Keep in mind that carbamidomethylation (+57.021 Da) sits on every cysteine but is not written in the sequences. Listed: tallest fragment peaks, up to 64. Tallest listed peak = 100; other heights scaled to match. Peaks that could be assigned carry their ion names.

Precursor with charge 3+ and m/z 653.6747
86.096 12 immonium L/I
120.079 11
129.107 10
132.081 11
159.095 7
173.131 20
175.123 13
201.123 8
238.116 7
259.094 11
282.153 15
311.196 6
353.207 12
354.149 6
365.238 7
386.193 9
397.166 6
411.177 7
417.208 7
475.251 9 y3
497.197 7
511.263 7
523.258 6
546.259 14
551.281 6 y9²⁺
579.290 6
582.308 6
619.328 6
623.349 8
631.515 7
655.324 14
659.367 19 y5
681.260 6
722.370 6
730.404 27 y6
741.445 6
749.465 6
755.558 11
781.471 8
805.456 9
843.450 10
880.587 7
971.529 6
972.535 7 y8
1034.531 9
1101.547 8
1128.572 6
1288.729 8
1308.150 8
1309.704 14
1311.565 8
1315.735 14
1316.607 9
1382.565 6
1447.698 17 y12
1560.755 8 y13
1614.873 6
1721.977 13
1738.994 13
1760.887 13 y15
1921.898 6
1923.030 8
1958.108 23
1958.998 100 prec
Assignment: PTTVLCSVEELALAHYR, 0.99
Error: +4.7 ppm
Matched intensity: 31%
Backbone bonds with an ion: 8 of 16
From protein: Fanconi-associated nuclease 1 (FAN1, Q9Y2M0)
Residues: 807-823
Taxon: Homo sapiens
Neutral mass: 1958.002 Da
Peptide ends: one end was not made by the enzyme
Residues the ladder does not order: P1-T2, T3-V4, C6-V8, E10-L11, L13-A14, H15-R17

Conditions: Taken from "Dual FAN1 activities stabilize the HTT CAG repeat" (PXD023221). Material from Homo sapiens was analysed. Cell lysates immunoprecipitated (anti-Myc or anti-FAN1 beads), on-bead BS3 d0/d12 crosslinking, urea denaturation, trypsin digestion, C18-SCX StageTip fractionation (3 fractions); nanoLC (BEH130 C18, 90 min gradient) on Synapt G2-Si, data-dependent acquisition. Sample conditions: strain: HEK293T; material: cell lysate immunoprecipitate; genotype: transient overexpression of Myc-FAN1; treatment: pull-down with anti-c-Myc beads; extract: on-bead BS3 crosslinked tryptic peptides, SCX fractionated. The peptides come from proteins digested with trypsin. Instrument used: SYNAPT G2-Si.